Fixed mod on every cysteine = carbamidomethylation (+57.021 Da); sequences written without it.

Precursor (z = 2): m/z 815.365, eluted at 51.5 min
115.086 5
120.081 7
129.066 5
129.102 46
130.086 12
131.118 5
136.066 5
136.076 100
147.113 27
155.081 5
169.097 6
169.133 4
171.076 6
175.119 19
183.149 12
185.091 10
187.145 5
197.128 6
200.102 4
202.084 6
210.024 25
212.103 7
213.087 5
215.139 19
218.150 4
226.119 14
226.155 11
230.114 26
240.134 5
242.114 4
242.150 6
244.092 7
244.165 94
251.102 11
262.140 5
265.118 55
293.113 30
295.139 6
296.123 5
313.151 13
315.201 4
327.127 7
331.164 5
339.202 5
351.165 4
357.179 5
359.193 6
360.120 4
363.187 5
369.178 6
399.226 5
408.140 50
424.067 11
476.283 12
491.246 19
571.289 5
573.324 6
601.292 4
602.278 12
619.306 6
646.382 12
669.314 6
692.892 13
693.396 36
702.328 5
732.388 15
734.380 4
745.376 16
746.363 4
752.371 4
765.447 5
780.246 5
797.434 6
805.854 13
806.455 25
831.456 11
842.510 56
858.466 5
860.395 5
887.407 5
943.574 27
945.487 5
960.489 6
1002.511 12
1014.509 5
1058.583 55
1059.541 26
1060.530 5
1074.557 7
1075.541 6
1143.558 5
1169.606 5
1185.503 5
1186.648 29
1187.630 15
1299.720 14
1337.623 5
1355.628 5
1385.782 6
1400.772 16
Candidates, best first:
#1 YEDYGGSIGDTIDPK [99%]
Modified residues: none
Chemical formula: C71H104N16O28
Monoisotopic mass: 1628.7206 Da
Observed mass: 1628.715 Da
Stretches of unproven order: Y1-E2, G9-D10, T11-I12
Explained peaks: 129.10 -> y1-H2O; 130.09 -> y1-NH3; 136.08 -> imm. Y; 147.11 -> y1; 202.08 -> int. GGS; 226.16 -> y2-H2O; 244.17 -> y2; 265.12 -> a2; 293.11 -> b2; 359.19 -> y3; 408.14 -> b3; 573.32 -> y5; 669.31 -> y13 2+; 745.38 -> y7; 858.47 -> y8; 945.49 -> y9; 1002.51 -> y10; 1059.54 -> y11; 1337.62 -> y13

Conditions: The proteins were cleaved with trypsin. Acquisition instrument: Q Exactive.